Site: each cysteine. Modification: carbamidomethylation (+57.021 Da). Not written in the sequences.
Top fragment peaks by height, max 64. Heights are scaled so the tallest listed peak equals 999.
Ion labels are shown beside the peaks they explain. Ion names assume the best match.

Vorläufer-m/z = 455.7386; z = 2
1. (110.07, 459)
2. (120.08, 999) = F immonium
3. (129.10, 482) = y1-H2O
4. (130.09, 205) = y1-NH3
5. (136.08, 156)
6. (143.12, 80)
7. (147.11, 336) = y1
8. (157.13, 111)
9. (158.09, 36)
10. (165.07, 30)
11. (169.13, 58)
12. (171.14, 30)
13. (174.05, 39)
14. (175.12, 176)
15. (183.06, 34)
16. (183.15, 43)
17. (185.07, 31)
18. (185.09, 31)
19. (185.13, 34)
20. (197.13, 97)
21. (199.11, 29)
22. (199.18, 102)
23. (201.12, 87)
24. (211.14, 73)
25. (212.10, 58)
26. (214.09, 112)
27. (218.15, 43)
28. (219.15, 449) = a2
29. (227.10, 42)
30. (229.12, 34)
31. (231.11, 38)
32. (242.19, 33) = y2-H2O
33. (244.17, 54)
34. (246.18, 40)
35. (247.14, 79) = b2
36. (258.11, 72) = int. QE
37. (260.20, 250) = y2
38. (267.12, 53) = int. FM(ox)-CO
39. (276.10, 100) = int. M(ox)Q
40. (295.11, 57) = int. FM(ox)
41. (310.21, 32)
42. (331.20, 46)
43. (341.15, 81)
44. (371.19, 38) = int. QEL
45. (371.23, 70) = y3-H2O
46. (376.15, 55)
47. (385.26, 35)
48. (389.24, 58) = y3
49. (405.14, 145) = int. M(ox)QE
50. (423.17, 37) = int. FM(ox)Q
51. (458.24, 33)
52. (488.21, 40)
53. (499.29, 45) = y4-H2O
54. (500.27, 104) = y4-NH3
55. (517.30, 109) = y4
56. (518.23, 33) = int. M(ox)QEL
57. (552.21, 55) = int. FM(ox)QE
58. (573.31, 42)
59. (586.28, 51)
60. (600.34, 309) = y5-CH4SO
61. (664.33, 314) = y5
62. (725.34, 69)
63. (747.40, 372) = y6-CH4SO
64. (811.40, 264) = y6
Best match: VFM(ox)QELK
Confidence: 99%
Mods: oxidation on M3
Monoisotopic mass: 909.4630 Da
Precursor error: -0.4 ppm
Explained intensity: 66%
Cleavages seen: 6 of 6
Neutral mass: 909.463 Da
Stretches of unproven order: none

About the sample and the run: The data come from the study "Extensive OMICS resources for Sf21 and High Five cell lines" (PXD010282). Organisms in this study: Spodoptera frugiperda and Trichoplusia ni. Conditions of this sample: strain: Sf21; material: cells; extract: tryptic peptides, high pH reversed-phase prefractionated; method: MaxQuant Andromeda peak list, HCD FTMS. Protease for the digest: trypsin. The software merged each recognised isotope cluster into one peak at charge 1.